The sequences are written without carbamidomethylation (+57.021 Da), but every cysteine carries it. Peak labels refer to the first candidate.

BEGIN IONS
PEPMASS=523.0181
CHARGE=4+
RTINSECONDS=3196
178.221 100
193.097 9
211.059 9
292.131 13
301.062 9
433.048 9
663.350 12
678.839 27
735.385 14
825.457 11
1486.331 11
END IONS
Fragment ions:
825.457,y8
678.839,y11²⁺ +CEK[GG]
735.385,y12²⁺ +I
292.131,b2 +YQ
Sequence: YQVQTICEK[GG]GLHVGQSK (90%)
Chemical formula: C89H145N27O29S
Error: +0.5 ppm
Backbone bonds with an ion: 4 of 16
From protein: Protein TASOR (TASOR, Q9UK61)
Location: 189-205
Measured neutral mass: 2088.043 Da
Residues the ladder does not order: Y1-Q2, V3-T5, C7-K9, G10-K17

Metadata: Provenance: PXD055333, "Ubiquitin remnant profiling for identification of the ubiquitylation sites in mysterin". The analysed material came from Homo sapiens. Recorded for this sample: strain: HEK293T; material: cells; extract: K-ε-GG ubiquitin remnant peptide enrichment. Enzymatic digestion was performed using trypsin. The fragmentation method was HCD, and the measurements were made on Orbitrap Fusion Lumos.